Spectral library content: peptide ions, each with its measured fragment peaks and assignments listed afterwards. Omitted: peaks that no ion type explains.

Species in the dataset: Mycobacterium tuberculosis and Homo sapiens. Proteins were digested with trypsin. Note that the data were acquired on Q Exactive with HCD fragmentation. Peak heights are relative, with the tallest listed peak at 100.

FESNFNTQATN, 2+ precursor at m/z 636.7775
101.071 / 9% imm Q, 102.055 / 6% imm E, 120.081 / 93% imm F, 133.061 / 100% y1, 155.081 / 5% internal-AT-H2O, 173.092 / 6% internal-AT, 202.081 / 5% internal-SN, 216.097 / 15% y2-H2O, 217.081 / 28% y2-NH3, 230.113 / 8% internal-TQ
234.108 / 47% y2, 249.123 / 51% a2, 277.117 / 40% b2, 287.136 / 6% y3-H2O, 305.141 / 7% y3, 326.144 / 6% internal-NTQ-H2O, 344.155 / 5% internal-NTQ, 349.150 / 7% internal-SNF, 364.152 / 6% b3, 478.195 / 5% b4
625.262 / 6% b5
Est. probability: 99%